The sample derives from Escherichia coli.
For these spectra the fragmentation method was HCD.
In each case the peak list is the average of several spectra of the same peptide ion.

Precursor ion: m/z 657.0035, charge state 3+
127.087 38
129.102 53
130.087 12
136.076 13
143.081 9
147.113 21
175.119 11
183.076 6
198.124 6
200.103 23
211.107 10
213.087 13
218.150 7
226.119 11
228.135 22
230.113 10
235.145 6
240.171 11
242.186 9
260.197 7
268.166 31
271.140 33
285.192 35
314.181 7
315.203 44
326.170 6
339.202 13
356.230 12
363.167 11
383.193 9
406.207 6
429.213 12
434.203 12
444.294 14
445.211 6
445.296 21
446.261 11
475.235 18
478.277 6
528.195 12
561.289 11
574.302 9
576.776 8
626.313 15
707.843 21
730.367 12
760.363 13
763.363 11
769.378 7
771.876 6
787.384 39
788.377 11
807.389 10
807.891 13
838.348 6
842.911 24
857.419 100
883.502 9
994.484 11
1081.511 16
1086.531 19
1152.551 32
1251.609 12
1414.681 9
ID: IK[+43.0058]AAQYVASHPGEVC[+57.0215]PAK
Confidence in the match: confident, 98%
Other contenders: none found
PTMs: carbamylation on K2 and carbamidomethylation on C15 | Matched intensity: 66% | Bond coverage: 15 of 17 | Species: Escherichia coli
Peak annotations: y1-H2O (129.102); y1-NH3 (130.087); imm Y (136.076); int AA (143.081); y1 (147.113); int AQ (200.103); y2 (218.150); b2-NH3 (268.166); int AAQ (271.140); b2 (285.192); int K[+43.0058]AA (314.181); y3 (315.203); b3-NH3 (339.202); b3 (356.230); int AQY (363.167); int PGEV (383.193); y8++ (429.213); int AAQY (434.203); y4 (475.235); y5 (574.302); y11++ (576.776); y12++ (626.313); y13++ (707.843); y7 (760.363); y14-NH3++ (763.363); y14++ (771.876); y15++ (807.389); y15++ isotope (807.891); y16++ (842.911); y8 (857.419); y9 (994.484); y10 (1081.511); y11 (1152.551); y12 (1251.609); y13 (1414.681)